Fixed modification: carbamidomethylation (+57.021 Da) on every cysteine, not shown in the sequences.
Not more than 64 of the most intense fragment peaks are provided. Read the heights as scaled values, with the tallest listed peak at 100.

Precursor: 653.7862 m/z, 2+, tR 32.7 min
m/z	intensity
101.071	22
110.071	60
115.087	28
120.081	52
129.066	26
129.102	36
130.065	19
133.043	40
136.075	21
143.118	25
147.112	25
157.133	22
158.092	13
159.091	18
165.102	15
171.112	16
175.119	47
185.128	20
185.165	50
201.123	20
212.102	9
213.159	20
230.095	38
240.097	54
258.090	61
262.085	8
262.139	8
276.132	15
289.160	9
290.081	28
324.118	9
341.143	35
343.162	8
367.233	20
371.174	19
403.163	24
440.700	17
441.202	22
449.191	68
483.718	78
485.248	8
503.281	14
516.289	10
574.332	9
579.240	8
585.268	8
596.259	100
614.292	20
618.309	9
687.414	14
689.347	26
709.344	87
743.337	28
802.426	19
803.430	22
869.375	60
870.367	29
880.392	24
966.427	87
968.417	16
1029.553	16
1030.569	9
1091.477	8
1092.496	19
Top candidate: [-17.0265]-QQTPCLFCNR - confident
Chemical formula: C54H83N17O17S2
Calculated mass: 1305.5594 Da
Mass error: -1.2 ppm
Share of listed intensity explained: 50%
Cleavages seen: 8 of 9
Source protein: Protein arginine N-methyltransferase 3 (PRMT3, O60678)
Order not fixed by the main ion series: Q1-Q2
Ions assigned:
596.259 y4
709.344 y5
966.427 y7
483.718 y7++
449.191 y3
258.090 PC internal
869.375 y6
240.097 b2
120.081 immonium F
175.119 y1
133.043 immonium C(cam)
230.095 PC-CO internal
341.143 b3
101.071 immonium Q
371.174 PCL internal
158.092 y1-NH3
324.118 b3-NH3
289.160 y2
212.102 a2

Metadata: The origin of the sample is Homo sapiens. Sample details: run type: fraction series; strain: MHCC97H; material: cells; health: hepatocellular carcinoma; method: Q Exactive, data-dependent LC-MS/MS. The fragmentation method was HCD.